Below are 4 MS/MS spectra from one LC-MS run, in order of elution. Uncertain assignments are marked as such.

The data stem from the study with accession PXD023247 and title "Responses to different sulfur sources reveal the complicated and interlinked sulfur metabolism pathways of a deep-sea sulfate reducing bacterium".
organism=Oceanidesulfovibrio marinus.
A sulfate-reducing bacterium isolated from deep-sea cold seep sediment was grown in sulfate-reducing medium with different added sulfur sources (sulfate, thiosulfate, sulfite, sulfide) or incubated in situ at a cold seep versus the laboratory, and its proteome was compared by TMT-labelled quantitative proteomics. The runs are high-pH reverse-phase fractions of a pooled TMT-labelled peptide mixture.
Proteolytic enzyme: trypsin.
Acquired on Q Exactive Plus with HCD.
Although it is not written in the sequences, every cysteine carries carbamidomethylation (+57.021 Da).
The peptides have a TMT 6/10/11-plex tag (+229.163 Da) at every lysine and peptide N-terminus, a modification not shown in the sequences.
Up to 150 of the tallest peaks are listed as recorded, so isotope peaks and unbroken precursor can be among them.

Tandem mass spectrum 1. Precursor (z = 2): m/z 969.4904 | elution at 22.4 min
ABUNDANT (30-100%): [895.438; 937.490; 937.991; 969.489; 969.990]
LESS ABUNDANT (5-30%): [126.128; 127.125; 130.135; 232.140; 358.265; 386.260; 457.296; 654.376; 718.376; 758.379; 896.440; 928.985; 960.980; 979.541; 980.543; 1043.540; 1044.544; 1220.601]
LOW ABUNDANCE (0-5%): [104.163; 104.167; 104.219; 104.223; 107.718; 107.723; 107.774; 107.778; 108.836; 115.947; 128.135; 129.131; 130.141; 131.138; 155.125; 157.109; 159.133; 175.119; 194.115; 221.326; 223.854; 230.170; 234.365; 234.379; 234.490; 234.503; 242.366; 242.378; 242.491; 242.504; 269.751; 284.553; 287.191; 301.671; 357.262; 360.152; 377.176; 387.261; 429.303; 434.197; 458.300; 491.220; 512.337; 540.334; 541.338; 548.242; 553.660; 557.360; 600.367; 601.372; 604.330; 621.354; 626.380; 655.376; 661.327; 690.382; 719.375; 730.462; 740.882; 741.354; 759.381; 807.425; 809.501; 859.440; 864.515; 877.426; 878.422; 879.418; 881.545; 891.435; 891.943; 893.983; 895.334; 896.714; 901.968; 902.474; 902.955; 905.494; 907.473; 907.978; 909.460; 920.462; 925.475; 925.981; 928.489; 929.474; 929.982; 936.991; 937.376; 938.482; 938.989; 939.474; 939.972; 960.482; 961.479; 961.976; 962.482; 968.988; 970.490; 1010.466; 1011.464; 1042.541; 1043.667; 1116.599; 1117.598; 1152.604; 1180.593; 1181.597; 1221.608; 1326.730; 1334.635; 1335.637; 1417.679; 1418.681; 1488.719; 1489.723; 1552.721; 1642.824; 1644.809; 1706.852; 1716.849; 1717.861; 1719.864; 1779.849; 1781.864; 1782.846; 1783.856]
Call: not identified

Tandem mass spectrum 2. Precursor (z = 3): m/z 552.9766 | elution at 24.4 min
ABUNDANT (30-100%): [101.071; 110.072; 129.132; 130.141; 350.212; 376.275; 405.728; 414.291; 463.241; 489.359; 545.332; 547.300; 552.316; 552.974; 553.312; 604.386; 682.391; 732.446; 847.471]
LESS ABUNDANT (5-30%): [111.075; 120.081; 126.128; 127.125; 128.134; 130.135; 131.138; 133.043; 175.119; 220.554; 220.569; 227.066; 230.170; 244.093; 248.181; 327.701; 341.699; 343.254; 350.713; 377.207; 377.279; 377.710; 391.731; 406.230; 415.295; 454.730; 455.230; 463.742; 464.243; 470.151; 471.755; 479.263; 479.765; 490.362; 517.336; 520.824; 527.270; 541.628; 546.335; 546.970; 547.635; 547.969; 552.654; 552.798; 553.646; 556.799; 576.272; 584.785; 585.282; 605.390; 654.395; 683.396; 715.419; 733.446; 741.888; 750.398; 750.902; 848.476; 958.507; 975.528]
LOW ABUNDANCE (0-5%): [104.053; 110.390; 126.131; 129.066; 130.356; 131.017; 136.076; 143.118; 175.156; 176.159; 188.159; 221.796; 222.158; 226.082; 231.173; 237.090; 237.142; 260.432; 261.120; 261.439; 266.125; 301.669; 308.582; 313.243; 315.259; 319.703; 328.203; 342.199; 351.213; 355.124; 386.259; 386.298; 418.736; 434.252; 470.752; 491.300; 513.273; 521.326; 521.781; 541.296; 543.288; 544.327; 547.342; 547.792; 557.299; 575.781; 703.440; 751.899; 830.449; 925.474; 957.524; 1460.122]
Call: LAMHQDQDLK
Confidence: 0.99
PTMs: only the fixed ones
Calculated mass: 1655.9071 Da
Share of listed intensity explained: 80%
Cleavage: one end was not made by the enzyme
Identified fragments:
101.071: imm Q
104.053: imm M
110.072: imm H
111.075: imm H+i
126.128: tag reporter
126.131: tag reporter
127.125: tag reporter
128.134: tag reporter
129.132: tag reporter
130.135: tag reporter
130.141: tag reporter
131.138: tag reporter
230.170: whole tag
231.173: whole tag+i
244.093: internal QD
266.125: internal HQ
315.259: a1
341.699: b4(2+)
342.199: b4(2+)+i
343.254: b1
376.275: y1
377.279: y1+i
386.298: a2
405.728: b5(2+)
406.230: b5(2+)+i
414.291: b2
415.295: b2+i
454.730: b6-NH3(2+)
455.230: b6-NH3(2+)+i
463.241: b6(2+)
463.742: b6(2+)+i
464.243: b6(2+)+2i
479.263: y6-H2O(2+)
479.765: y6-H2O(2+)+i
489.359: y2
490.362: y2+i
517.336: a3
527.270: b7(2+)
545.332: b3
546.335: b3+i
546.970: prec-H2O(3+)
547.300: prec-NH3(3+)
547.342: b3+2i
547.635: prec-NH3(3+)+i
547.792: y7-H2O(2+)
547.969: prec-NH3(3+)+2i
552.974: prec(3+)
553.312: prec(3+)+i
553.646: prec(3+)+2i
556.799: y7(2+)
557.299: y7(2+)+i
575.781: b8-H2O(2+)
576.272: b8-NH3(2+)
584.785: b8(2+)
585.282: b8(2+)+i
604.386: y3
605.390: y3+i
654.395: a4
682.391: b4
683.396: b4+i
715.419: y4-NH3
732.446: y4
733.446: y4+i
830.449: y5-NH3
847.471: y5
848.476: y5+i
925.474: b6
957.524: y6-H2O
958.507: y6-NH3
975.528: y6

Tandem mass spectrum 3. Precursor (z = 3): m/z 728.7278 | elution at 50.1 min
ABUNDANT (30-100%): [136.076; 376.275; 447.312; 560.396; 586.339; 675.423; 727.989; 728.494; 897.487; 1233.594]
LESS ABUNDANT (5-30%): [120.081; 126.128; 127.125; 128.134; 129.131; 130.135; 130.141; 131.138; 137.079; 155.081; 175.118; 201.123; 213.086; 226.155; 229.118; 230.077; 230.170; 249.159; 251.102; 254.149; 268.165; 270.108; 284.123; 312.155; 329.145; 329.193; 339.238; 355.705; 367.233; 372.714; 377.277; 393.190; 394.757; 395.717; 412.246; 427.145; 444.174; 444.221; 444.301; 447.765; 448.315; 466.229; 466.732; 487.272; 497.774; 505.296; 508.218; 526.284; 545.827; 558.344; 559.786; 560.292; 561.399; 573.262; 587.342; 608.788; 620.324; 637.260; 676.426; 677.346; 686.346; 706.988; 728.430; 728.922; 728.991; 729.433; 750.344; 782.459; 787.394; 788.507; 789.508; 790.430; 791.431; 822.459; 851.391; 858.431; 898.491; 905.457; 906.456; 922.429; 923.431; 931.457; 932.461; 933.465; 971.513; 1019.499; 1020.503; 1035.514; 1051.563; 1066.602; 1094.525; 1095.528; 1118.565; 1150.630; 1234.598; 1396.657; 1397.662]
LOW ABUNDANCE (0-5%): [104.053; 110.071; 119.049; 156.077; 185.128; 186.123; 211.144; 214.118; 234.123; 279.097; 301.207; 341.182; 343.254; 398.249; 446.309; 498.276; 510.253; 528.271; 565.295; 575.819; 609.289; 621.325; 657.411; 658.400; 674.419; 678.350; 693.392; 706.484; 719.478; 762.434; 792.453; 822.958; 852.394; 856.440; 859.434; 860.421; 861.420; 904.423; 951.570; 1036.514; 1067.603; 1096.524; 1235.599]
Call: FGADGLDNVDYIN[+0.9840]LAK
Confidence: 0.99
PTMs: deamidation on N13
Calculated mass: 2183.1516 Da
Share of listed intensity explained: 48%
Identified fragments:
120.081: imm F
126.128: tag reporter
127.125: tag reporter
128.134: tag reporter
129.131: tag reporter
130.135: tag reporter
130.141: tag reporter
131.138: tag reporter
136.076: imm Y
137.079: imm Y+i
185.128: internal LA
186.123: internal NV-CO
201.123: internal LD-CO
214.118: internal NV
229.118: internal LD
230.077: internal DN
230.170: whole tag
251.102: internal DY-CO
279.097: internal DY
329.145: internal DNV
376.275: y1
377.277: y1+i
394.757: y5(2+)
444.174: internal DNVD
447.312: y2
448.315: y2+i
505.296: b3
560.396: y3
561.399: y3+i
620.324: b4
621.325: b4+i
657.411: y4-H2O
658.400: y4-NH3
675.423: y4
676.426: y4+i
677.346: b5
678.350: b5+i
762.434: a6
788.507: y5
789.508: y5+i
790.430: b6
791.431: b6+i
905.457: b7
906.456: b7+i
951.570: y6
1019.499: b8
1020.503: b8+i
1066.602: y7
1067.603: y7+i
1118.565: b9
1233.594: b10
1234.598: b10+i
1235.599: b10+2i
1396.657: b11
1397.662: b11+i

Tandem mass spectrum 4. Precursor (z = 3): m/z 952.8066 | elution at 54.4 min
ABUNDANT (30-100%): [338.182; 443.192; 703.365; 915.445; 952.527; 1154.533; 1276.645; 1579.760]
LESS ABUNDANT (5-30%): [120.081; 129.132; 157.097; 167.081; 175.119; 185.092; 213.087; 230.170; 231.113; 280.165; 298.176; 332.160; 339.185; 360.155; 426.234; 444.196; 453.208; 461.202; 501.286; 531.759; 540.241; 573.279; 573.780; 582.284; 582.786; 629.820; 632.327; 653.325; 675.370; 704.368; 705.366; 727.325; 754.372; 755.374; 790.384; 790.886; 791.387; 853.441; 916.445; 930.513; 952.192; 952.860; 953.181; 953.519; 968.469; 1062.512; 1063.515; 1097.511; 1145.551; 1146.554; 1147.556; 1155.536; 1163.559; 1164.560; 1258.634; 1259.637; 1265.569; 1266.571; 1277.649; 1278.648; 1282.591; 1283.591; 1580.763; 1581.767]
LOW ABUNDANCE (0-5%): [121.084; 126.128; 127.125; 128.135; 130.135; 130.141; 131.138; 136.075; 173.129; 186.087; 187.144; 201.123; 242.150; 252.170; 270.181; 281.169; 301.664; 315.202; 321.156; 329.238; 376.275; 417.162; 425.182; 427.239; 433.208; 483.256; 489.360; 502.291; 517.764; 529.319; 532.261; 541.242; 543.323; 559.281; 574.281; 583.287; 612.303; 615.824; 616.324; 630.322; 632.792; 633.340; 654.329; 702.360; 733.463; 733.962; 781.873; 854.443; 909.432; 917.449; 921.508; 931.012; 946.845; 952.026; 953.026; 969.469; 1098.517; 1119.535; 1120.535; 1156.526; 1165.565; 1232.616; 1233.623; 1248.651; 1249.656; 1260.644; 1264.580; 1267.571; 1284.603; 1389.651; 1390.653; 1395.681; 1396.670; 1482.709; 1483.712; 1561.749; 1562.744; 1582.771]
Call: VGDMAPDFTLPSIQGEDVTLSDYR at M+1
Confidence: 0.99
PTMs: only the fixed ones
Calculated mass: 2854.3898 Da
Share of listed intensity explained: 74%
Identified fragments:
120.081: imm F
121.084: imm F+i
126.128: tag reporter
127.125: tag reporter
128.135: tag reporter
129.132: tag reporter
130.135: tag reporter
130.141: tag reporter
131.138: tag reporter
136.075: imm Y
157.097: internal PS-CO
167.081: internal PS-H2O
173.129: internal SI-CO
175.119: y1
185.092: internal PS
186.087: internal QG
201.123: internal SI
213.087: internal PD
230.170: whole tag
242.150: internal IQ
280.165: internal LPS-H2O
281.169: internal LPS-H2O+i
298.176: internal LPS
321.156: y2-NH3
329.238: b1
338.182: y2
339.185: y2+i
360.155: internal PDF
426.234: internal PSIQ
427.239: internal PSIQ+i
453.208: y3
461.202: internal PDFT
483.256: internal PSIQG
501.286: b3
502.291: b3+i
540.241: y4
541.242: y4+i
612.303: internal PSIQGE
632.327: b4
632.792: y11-H2O(2+)
653.325: y5
654.329: y5+i
675.370: a5
703.365: b5
704.368: b5+i
705.366: b5+2i
754.372: y6
755.374: y6+i
781.873: y14-NH3(2+)
790.384: y14(2+)
790.886: y14(2+)+i
791.387: y14(2+)+2i
853.441: y7
854.443: y7+i
915.445: b7
916.445: b7+i
917.449: b7+2i
968.469: y8
969.469: y8+i
1062.512: b8
1063.515: b8+i
1097.511: y9
1098.517: y9+i
1145.551: b9-H2O
1146.554: b9-H2O+i
1147.556: b9-H2O+2i
1154.533: y10
1155.536: y10+i
1163.559: b9
1164.560: b9+i
1165.565: b9+2i
1248.651: a10
1249.656: a10+i
1258.634: b10-H2O
1259.637: b10-H2O+i
1260.644: b10-H2O+2i
1264.580: y11-H2O
1265.569: y11-NH3
1266.571: y11-NH3+i
1267.571: y11-NH3+2i
1276.645: b10
1277.649: b10+i
1278.648: b10+2i
1282.591: y11
1283.591: y11+i
1284.603: y11+2i
1395.681: y12
1482.709: y13
1483.712: y13+i
1561.749: y14-H2O
1562.744: y14-NH3
1579.760: y14
1580.763: y14+i
1581.767: y14+2i
1582.771: y14+3i